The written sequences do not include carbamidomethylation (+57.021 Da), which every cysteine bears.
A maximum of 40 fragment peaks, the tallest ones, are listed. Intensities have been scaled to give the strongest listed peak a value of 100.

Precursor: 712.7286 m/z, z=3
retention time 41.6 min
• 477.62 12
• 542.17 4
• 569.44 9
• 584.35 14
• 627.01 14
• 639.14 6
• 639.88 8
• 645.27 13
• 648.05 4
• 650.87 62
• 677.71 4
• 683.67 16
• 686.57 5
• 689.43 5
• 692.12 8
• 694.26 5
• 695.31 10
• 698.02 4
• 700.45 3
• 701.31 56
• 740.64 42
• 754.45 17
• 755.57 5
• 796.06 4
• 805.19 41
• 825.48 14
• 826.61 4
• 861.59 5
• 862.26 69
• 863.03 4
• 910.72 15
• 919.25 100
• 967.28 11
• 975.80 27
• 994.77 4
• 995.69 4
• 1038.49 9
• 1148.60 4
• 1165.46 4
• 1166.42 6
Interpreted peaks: y_5 at 584.35, y_7 at 754.45, y_9^2 at 477.62, y_11^2 at 569.44, y_12^2 at 627.01, y_13^2 at 683.67, y_14^2 at 740.64, y_15^2 at 805.19, y_16^2 at 862.26, y_17^2 at 919.25, y_18^2 at 975.80, y_18^3 at 650.87, b_13^2 at 692.12, y_15-H2O^2 at 796.06, b_11-H2O at 1165.46, y_8 or b_16^2 at 825.48, y_7 isotope at 755.57
Likeliest peptide: ADLNNENLDALKAGLPNLLK, almost certain
Elemental formula: C93H158N26O31; Precursor mass error: +2.5 ppm; Bonds covered: 11 of 19; Neutral mass: 2135.164 Da

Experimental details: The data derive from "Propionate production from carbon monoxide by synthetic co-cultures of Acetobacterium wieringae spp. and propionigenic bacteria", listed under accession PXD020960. The study covers Acetobacterium wieringae and Anaerotignum neopropionicum DSM 3847. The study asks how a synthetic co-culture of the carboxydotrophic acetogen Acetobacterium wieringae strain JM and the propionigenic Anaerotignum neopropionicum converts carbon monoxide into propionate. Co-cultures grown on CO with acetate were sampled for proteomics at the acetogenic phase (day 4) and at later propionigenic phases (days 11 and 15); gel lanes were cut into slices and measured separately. Conditions of this sample: strain: Acetobacterium wieringae strain JM + Anaerotignum neopropionicum DSM 3847; material: cell pellet; treatment: carbon monoxide with 20 mM acetate; medium: basal medium with 1 mM formate, 0.1 g/L yeast extract, 20 mM acetate, CO/N2/CO2 (50:30:20) headspace; time: day 4; extract: SDS lysate, in-gel trypsin digest; fraction: gel slice 1. Proteins were digested with trypsin. Fragment spectra were generated by CID and measured on LTQ Orbitrap. Fragment m/z values are accurate only to about 0.5.